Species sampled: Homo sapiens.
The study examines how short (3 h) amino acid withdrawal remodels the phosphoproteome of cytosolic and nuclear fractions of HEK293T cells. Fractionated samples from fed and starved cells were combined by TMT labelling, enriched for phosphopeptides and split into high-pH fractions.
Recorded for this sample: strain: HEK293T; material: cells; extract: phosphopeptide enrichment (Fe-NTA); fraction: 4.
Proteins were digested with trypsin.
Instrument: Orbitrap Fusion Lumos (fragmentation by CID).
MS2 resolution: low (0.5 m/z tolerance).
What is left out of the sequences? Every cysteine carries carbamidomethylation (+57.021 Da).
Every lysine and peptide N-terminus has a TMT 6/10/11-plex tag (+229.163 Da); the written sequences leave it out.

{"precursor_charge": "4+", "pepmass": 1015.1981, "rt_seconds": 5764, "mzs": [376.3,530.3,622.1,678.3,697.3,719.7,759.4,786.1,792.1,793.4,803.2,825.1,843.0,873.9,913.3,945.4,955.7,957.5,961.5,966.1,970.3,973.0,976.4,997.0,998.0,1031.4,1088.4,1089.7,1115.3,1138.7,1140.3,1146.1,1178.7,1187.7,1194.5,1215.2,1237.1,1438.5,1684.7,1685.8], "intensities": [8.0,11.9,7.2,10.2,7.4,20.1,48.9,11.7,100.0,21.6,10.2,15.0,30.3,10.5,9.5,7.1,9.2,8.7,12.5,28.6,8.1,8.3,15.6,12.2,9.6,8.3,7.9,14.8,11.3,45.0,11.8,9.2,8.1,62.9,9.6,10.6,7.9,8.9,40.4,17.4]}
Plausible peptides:
1. AS(+79.97)PITNDGEDEFVPS(+79.97)DGLDKDEYTFS(+79.97)PGK (0.55)
2. AS(+79.97)PITNDGEDEFVPSDGLDKDEYT(+79.97)FS(+79.97)PGK (0.15)
3. AS(+79.97)PITNDGEDEFVPSDGLDKDEY(+79.97)TFS(+79.97)PGK (0.10)
Peak annotations (top candidate): y(16)+++ at 792.1; y(16)++ at 1187.7; y(16)-H3PO4++ or y(15)++ at 1138.7; b(13) at 1684.7; b(12)++ at 793.4; b(11)++ at 719.7; b(13) isotope at 1685.8; y(17)+++ at 825.1; y(3) at 530.3; b(4) at 678.3; b(9) at 1194.5; y(11)++ at 913.3; y(20)+++ at 955.7; b(11) at 1438.5; y(16)-H2O++ at 1178.7; y(1) at 376.3; y(17)++ at 1237.1; y(4) at 697.3; y(6) at 945.4